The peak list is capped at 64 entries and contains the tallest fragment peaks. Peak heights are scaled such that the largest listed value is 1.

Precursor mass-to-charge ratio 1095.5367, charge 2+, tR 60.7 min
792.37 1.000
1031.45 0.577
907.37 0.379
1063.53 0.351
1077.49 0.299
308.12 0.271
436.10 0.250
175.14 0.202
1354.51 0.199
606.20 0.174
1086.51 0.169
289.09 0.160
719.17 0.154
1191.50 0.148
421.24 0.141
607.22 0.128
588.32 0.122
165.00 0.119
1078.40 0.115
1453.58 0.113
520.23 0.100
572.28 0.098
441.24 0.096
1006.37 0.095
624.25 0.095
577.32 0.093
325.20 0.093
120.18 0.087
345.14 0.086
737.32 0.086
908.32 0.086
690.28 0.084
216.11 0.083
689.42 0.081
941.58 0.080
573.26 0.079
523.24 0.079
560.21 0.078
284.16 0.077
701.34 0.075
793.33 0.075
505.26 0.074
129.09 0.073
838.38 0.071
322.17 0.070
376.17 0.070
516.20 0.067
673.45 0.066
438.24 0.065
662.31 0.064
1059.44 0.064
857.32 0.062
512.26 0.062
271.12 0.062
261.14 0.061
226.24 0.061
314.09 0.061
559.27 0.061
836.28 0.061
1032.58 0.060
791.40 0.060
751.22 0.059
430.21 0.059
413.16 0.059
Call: FC[+57.0215]QSTIVYQGVDGKGEVFR
Match confidence: 0.99
Monoisotopic mass: 2189.0575 Da; Mass error: +0.6 ppm; Explained intensity: 50%; Backbone bonds with an ion: 13 of 18; Protein match: Putative thymidylate kinase (SPN3US_0100, G5DEJ3); Residues: 89-107; Observed mass: 2189.059 Da; Residues whose order the peaks leave open: F1-C2, S4-T5, G13-E16
Marked peaks: y1+ = 175.14, b2+ = 308.12, y2+ = 322.17, y3+ = 421.24, b3+ = 436.10, b4-H2O+ = 505.26, b5-H2O+ = 606.20, b5+ = 624.25, b6-H2O+ = 719.17, b6+ = 737.32, y7+ = 792.37, y7+ iso1 = 793.33, b7+ = 836.28, y8+ = 907.37, y8+ iso1 = 908.32, y9+ = 1006.37, y10+ = 1063.53, parent-H2O++ = 1086.51, y11+ = 1191.50, y12+ = 1354.51, y13+ = 1453.58

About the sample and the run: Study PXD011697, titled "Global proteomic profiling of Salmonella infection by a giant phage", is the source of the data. Sample organism: Salmonella phage SPN3US. Conditions of this sample: material: cells; medium: M9CA medium with glucose. The enzyme used for digestion was trypsin. Tandem mass spectra were obtained on Orbitrap Fusion Lumos. Fragment masses are of low resolution, good to about 0.5 m/z.